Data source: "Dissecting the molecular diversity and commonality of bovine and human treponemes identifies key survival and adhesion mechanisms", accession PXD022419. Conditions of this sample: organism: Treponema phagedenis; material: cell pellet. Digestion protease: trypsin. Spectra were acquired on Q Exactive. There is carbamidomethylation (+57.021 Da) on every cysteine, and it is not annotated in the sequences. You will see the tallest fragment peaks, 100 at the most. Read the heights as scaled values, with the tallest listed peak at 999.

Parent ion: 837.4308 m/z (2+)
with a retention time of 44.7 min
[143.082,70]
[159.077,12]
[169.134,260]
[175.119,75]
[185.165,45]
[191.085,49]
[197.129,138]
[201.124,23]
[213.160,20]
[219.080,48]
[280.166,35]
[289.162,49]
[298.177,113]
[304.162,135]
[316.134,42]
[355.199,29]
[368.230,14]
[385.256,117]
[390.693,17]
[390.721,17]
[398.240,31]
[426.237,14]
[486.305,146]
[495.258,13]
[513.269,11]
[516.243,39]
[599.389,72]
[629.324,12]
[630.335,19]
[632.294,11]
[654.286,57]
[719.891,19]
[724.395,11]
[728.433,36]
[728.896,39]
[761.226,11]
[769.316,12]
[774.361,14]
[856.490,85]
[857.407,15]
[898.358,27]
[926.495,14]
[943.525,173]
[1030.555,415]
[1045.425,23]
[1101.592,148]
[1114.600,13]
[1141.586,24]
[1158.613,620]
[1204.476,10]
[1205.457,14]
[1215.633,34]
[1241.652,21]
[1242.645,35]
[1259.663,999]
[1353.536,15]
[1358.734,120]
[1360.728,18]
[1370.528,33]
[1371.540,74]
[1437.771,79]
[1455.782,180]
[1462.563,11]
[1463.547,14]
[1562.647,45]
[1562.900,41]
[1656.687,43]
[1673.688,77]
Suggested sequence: SMPVTGASSQEITPLR
Confidence: almost certain, 99%
Monoisotopic mass: 1672.8454 Da | Precursor mass error: +1.0 ppm | Share of listed intensity explained: 79% | Backbone bonds with an ion: 13 of 15 | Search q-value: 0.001 | Peptide ends: one end was not made by the enzyme
Peaks accounted for: 175.119 y1+; 385.256 y3+; 486.305 y4+; 599.389 y5+; 728.433 y6+; 856.490 y7+; 943.525 y8+; 1030.555 y9+; 1101.592 y10+; 1158.613 y11+; 1259.663 y12+; 630.335 y12++; 1358.734 y13+; 1455.782 y14+; 219.080 b2+; 316.134 b3+; 368.230 y3-NH3+; 926.495 y8-NH3+; 1141.586 y11-NH3+; 1241.652 y12-H2O+; 1242.645 y12-NH3+; 1437.771 y14-H2O+; 191.085 a2+; 159.077 internal TG; 169.134 internal PV-CO; 197.129 internal PV; 201.124 internal VT; 280.166 internal PVT-H2O; 298.177 internal PVT; 355.199 internal PVTG; 426.237 internal PVTGA; 513.269 internal PVTGAS